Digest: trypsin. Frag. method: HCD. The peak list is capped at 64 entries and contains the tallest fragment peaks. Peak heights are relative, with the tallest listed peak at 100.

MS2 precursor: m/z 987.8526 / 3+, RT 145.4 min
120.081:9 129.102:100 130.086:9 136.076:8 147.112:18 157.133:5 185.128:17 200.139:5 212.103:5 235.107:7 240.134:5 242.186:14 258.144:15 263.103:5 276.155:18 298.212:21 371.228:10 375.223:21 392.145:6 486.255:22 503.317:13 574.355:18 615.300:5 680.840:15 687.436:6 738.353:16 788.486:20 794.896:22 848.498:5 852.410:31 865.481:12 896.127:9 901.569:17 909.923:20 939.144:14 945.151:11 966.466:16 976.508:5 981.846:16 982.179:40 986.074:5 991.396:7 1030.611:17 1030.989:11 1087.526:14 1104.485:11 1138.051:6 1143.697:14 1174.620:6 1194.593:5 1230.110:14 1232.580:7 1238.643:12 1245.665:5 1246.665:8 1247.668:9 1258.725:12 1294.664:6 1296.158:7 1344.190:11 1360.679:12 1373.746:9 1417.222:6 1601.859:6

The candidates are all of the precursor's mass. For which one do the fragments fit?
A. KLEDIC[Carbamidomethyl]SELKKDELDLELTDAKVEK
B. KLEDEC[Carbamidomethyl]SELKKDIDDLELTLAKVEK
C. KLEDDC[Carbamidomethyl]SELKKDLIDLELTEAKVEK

KLEDEC[Carbamidomethyl]SELKKDIDDLELTLAKVEK, choice B. Looking at matched b and y ions, we get 16 for A, 37 for B and 14 for C.

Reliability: confident
Matched peaks:
147.112,y1
276.155,y2
375.223,y3
503.317,y4
574.355,y5
687.436,y6
788.486,y7
901.569,y8
1030.611,y9
1143.697,y10
1258.725,y11
1373.746,y12
1601.859,y14
865.481,y15(2+)
986.074,y17(2+)
1238.643,y21(2+)
1296.158,y22(2+)
1417.222,y24(2+)
945.151,y24(3+)
242.186,b2
371.228,b3
486.255,b4
615.300,b5
991.396,b8
1104.485,b9
1232.580,b10
1360.679,b11
680.840,b11(2+)
738.353,b12(2+)
794.896,b13(2+)
852.410,b14(2+)
909.923,b15(2+)
966.466,b16(2+)
1030.989,b17(2+)
1087.526,b18(2+)
1138.051,b19(2+)
1194.593,b20(2+)
1230.110,b21(2+)
129.102,y1-H2O
130.086,y1-NH3
258.144,y2-H2O
981.846,p-H2O(3+)
982.179,p-NH3(3+)
157.133,int. LA-CO
185.128,int. LA
200.139,int. AK